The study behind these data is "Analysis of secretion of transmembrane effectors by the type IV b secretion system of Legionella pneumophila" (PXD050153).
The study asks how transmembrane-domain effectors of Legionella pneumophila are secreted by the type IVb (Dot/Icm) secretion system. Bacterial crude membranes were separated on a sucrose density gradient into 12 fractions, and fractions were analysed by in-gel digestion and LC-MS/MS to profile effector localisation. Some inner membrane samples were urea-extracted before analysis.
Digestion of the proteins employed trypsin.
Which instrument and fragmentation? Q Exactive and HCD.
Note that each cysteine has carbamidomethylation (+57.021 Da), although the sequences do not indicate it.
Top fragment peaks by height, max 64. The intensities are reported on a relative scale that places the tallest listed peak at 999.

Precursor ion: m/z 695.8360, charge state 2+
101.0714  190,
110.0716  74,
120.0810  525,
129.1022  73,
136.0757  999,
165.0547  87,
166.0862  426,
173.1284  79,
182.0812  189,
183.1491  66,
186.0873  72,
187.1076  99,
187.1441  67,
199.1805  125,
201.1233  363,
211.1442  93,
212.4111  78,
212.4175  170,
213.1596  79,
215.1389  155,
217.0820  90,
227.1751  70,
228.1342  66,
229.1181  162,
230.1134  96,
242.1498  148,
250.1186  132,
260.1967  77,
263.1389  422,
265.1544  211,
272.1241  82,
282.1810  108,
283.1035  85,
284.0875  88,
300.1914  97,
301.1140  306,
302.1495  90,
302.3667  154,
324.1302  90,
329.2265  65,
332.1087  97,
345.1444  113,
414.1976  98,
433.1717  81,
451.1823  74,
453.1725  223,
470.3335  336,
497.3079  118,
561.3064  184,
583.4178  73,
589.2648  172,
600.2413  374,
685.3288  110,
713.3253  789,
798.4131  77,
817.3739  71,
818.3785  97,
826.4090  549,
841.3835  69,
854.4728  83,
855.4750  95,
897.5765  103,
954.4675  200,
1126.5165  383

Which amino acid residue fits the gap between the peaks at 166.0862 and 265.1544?
The match is valine (V): gap 99.0682, residue mass 99.0684.

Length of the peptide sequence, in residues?
Number of residues: 12.

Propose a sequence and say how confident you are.
ADHEFLLQGDVF
Est. probability: 0.99

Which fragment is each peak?
713.3253 b(6)
826.4090 b(7)
120.0810 Imm-F
166.0862 y(1)
1126.5165 b(10)
600.2413 b(5)
301.1140 internal QGD
453.1725 b(4)
265.1544 y(2)
954.4675 b(8)
101.0714 Imm-Q
685.3288 a(6)
414.1976 internal LQGD
324.1302 b(3)
272.1241 internal GDV
798.4131 a(7)
110.0716 Imm-H

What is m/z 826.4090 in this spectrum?
Peak m/z 826.4090 -> b(7): the first 7 residues (ADHEFLL), charge 1+.